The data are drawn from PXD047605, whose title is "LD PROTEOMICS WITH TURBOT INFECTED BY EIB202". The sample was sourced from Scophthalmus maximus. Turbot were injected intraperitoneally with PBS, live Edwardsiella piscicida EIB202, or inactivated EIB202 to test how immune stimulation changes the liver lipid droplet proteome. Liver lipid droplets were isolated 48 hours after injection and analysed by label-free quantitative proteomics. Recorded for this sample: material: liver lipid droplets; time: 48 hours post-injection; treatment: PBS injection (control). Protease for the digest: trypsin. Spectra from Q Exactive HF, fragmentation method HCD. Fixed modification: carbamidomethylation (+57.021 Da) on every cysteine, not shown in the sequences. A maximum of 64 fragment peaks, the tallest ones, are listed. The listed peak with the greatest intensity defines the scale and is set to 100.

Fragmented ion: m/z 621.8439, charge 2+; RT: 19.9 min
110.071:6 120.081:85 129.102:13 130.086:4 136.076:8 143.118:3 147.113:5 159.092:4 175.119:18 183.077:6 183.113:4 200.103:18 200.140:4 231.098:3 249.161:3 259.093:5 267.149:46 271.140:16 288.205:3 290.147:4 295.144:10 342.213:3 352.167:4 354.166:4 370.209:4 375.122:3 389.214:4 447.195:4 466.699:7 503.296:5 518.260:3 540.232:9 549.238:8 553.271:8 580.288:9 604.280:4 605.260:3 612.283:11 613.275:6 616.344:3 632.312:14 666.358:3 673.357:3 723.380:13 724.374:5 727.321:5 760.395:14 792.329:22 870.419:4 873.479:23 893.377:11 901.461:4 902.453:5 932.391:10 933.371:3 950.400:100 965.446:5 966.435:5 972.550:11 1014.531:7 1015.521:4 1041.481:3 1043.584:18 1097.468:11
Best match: AQAVLQEGTLGR
Reliability: confident, 99%
Modified residues: none
Formula: C52H91N17O18
Monoisotopic mass: 1241.6728 Da
Share of listed intensity explained: 20%
Neutral mass: 1241.673 Da
Ion assignments:
y1	175.119
y5	503.296
y7	760.395
y8	873.479
y9	972.550
y10	1043.584
b2	200.103
b3	271.140
b4	370.209
b2-17	183.077
a4	342.213
Probable second peptide in the scan: FFGTCNEVDR, 2+, precursor 622.77. Ions: y2 290.147, b2 295.144, b3 352.167, y3 389.214, y4 518.260, y6 792.329, y7 893.377, y8 950.400, y9 1097.468